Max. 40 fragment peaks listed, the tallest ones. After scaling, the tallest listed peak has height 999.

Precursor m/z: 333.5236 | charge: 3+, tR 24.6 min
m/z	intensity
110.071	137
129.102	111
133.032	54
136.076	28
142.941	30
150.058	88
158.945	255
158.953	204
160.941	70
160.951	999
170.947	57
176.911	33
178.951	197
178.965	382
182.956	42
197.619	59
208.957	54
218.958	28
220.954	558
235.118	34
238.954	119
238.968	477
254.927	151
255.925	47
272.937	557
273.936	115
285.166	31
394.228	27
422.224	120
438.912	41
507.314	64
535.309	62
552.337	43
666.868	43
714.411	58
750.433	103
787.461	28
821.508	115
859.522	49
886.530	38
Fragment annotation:
y1 +M 150.058
b2 +RQ 285.166
b3 +H 422.224
b4 +L 535.309
b6 +KS 750.433
a3 394.228
a4 507.314
H immonium 110.071
First choice: RQHLKSVM
ID confidence: fairly confident
Other candidates: n/a
Mods: none; Molecular formula: C42H75N15O11S; Calculated mass: 997.5491 Da; Matched intensity: 11%; Bonds covered: 5 of 7; Source protein: Troponin I, fast skeletal muscle (TNNI2, P48788); Species: Homo sapiens; Neutral mass: 997.549 Da

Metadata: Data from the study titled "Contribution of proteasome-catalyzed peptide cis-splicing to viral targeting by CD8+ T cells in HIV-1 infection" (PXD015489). The sample was obtained from Homo sapiens. Sample conditions: strain: C8166; material: T cell line cells; treatment: HIV-1 IIIB infection; extract: HLA class I-bound peptides (W6/32 immunoprecipitation). The workflow contained no protease digestion step. The mass spectrometer was Orbitrap Fusion Lumos.